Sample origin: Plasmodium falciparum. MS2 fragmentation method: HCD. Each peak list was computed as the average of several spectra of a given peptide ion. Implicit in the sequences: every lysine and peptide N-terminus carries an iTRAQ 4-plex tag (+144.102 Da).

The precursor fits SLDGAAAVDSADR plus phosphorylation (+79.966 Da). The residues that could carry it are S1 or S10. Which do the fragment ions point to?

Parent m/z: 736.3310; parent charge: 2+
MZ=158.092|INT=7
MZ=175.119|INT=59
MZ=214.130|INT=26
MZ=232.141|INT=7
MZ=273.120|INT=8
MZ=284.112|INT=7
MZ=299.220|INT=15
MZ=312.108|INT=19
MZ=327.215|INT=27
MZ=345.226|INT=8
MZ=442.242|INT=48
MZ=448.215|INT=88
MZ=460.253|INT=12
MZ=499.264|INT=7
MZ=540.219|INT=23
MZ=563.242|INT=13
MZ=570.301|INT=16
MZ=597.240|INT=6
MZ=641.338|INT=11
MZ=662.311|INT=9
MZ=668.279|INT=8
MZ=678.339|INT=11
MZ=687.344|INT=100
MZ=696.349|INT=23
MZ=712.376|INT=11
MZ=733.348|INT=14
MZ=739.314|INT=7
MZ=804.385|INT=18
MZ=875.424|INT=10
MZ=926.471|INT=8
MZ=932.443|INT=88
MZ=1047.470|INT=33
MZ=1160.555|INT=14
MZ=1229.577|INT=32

The peptide is S[+79.9663]LDGAAAVDSADR, with the modification on S1. S1, not S10, is consistent with y4 at 448.215, y10 at 932.443 and y11 at 1047.470.

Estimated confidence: 99%
Peak identities: y1-NH3 158.09; y1 175.12; y2-NH3 273.12; a1 284.11; b1 312.11; b2-H3PO4 327.22; b3-H3PO4 442.24; y4 448.22; b4-H3PO4 499.26; b3 540.22; y5 563.24; b5-H3PO4 570.30; b4 597.24; b6-H3PO4 641.34; y6 662.31; b5 668.28; p-H3PO4^2+ 687.34; b7-H3PO4 712.38; y7 733.35; b6 739.31; y8 804.39; y9 875.42; b9-H3PO4 926.47; y10 932.44; y11 1047.47; y12 1160.56